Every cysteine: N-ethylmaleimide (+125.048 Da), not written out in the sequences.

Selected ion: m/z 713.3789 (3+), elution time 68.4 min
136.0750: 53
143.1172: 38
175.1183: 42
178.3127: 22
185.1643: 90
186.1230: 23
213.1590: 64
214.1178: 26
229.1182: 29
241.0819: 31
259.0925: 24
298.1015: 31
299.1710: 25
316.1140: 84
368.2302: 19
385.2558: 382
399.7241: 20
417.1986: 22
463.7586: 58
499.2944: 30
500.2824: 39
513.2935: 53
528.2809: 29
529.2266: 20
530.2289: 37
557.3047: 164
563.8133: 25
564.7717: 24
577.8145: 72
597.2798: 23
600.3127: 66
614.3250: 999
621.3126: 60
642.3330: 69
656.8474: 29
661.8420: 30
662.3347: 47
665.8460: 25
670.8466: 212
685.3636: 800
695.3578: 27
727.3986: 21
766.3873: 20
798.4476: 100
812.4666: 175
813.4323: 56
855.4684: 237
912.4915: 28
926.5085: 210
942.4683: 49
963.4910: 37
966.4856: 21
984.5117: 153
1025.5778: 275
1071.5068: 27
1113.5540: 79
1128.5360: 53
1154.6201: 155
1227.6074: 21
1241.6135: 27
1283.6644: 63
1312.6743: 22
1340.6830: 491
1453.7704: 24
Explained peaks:
y6 614.33
y7 685.36
b12 1340.68
y3 385.26
b9 1025.58
y9 855.47
b12++ 670.85
b8 926.51
b7 812.47
y5 557.30
b10 1154.62
y10 984.51
y8 798.45
a2 185.16
int EEG 316.11
y11 1113.55
b10++ 577.81
b11++ 642.33
b5 600.31
b2 213.16
b11 1283.66
b8++ 463.76
immonium Y 136.08
b9++ 513.29
b12-NH3++ 662.33
y1 175.12
y4 500.28
y18++ 963.49
int EE-H2O 241.08
int EEG-H2O 298.10
b12-H2O++ 661.84
int VE 229.12
int VN 214.12
int GLAG 299.17
int EE 259.09
b13 1453.77
int VN-CO 186.12
y8++ 399.72
y3-NH3 368.23
Leading candidate: IVYSHLVNVEEGLAGGDPIR - 0.99
PTMs: none; Calculated mass: 2137.1168 Da; Precursor error: -0.9 ppm; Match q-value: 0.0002; Observed mass: 2137.115 Da

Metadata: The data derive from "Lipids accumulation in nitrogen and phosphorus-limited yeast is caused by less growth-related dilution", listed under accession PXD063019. Species in the dataset: Yarrowia lipolytica and Rhodotorula toruloides. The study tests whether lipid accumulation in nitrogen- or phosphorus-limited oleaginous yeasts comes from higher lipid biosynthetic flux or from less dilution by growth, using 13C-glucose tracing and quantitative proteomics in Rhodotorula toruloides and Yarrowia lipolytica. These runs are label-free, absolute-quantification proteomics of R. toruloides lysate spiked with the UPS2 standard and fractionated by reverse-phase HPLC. Sample details: strain: IFO0880; material: cells; method: label-free data-dependent acquisition, Orbitrap Fusion Lumos. The enzyme used for digestion was trypsin. The fragments were produced by HCD.